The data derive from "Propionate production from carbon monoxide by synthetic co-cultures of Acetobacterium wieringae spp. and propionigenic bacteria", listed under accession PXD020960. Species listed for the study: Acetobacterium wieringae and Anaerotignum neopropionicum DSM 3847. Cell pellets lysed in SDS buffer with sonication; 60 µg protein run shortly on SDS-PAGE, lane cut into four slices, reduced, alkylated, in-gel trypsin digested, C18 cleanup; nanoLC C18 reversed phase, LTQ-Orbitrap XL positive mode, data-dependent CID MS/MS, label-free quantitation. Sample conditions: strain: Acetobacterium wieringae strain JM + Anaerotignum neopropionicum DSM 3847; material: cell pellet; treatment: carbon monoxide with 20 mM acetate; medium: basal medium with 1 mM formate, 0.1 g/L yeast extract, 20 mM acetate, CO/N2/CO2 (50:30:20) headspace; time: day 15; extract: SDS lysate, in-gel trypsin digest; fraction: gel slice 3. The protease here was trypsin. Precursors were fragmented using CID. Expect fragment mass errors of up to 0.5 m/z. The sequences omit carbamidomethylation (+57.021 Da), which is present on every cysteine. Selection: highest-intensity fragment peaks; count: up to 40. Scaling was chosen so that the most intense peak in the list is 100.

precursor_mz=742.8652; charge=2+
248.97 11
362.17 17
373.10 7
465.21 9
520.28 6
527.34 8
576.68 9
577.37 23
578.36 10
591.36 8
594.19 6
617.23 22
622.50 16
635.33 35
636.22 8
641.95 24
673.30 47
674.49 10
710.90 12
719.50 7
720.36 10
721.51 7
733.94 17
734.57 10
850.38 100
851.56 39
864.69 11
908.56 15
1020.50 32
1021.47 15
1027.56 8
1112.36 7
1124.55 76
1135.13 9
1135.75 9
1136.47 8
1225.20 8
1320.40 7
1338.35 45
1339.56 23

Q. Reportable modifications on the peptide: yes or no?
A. Yes. Present: oxidation on M10.

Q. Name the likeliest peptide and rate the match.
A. SDFDGLICGM[+15.9949]LLK, 99%

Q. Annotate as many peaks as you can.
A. y7 = 850.38, b12 = 1338.35, y7 isotope = 851.56, b6 = 635.33, y9 = 1020.50, y11++ = 641.95, y5 = 577.37, b6-H2O = 617.23, parent-H2O++ = 733.94, b8 = 908.56, y9 isotope = 1021.47, y6-NH3 or a7 = 720.36, y5 isotope = 578.36, b4 = 465.21, y10 = 1135.75, b6 isotope = 636.22, y3 = 373.10, b12-H2O = 1320.40, y6-H2O = 719.50, b10 = 1112.36, y4 = 520.28

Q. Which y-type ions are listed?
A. y3, y4, y5, y7, y9, y10 and y11.

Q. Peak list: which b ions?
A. b4, b6, b8, b10 and b12.

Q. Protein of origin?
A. Exopolyphosphatase (LNN31_10490, A0ABY6H9Q2, Acetobacterium wieringae), residues 7 to 19 (other genes whose proteins hold it: 1).

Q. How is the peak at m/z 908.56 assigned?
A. mz=908.56; ion=b8; description=the first 8 residues (SDFDGLIC), charge 1+